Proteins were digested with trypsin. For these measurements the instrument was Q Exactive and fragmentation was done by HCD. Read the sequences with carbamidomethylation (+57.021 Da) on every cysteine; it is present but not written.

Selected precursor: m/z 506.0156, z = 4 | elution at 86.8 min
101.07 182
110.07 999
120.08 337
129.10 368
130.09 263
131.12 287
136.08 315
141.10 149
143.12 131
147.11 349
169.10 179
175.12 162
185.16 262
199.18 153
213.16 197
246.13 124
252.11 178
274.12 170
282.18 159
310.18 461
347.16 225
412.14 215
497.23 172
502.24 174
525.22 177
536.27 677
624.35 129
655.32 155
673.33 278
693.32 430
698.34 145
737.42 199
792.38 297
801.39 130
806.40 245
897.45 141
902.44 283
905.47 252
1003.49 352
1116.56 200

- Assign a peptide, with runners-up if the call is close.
  LCNHPALVLTTQHPEYK, high

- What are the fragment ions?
  147.11 = y1, 310.18 = y2, 536.27 = y4, 673.33 = y5, 801.39 = y6, 902.44 = y7, 1003.49 = y8, 502.24 = y8^2, 1116.56 = y9, 274.12 = b2, 525.22 = b4, 693.32 = b6, 347.16 = b6^2, 806.40 = b7, 905.47 = b8, 129.10 = y1-18, 130.09 = y1-17, 655.32 = y5-18, 246.13 = a2, 141.10 = internal PA-28, 169.10 = internal PA, 185.16 = internal LV-28, 213.16 = internal LV, 252.11 = internal NH, 282.18 = internal PAL, 412.14 = internal CNH, 101.07 = Imm-Q, 110.07 = Imm-H, 136.08 = Imm-Y

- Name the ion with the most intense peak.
  The peak at m/z 110.07 comes from Imm-H, that is, the immonium ion of histidine.

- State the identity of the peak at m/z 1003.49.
  The ion at m/z 1003.49 is y8, corresponding to the last 8 residues (TTQHPEYK), charge 1+.

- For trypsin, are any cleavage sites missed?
  Zero.

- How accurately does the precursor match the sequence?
  Using the theoretical m/z of 506.0123, one obtains an error of +6.6 ppm.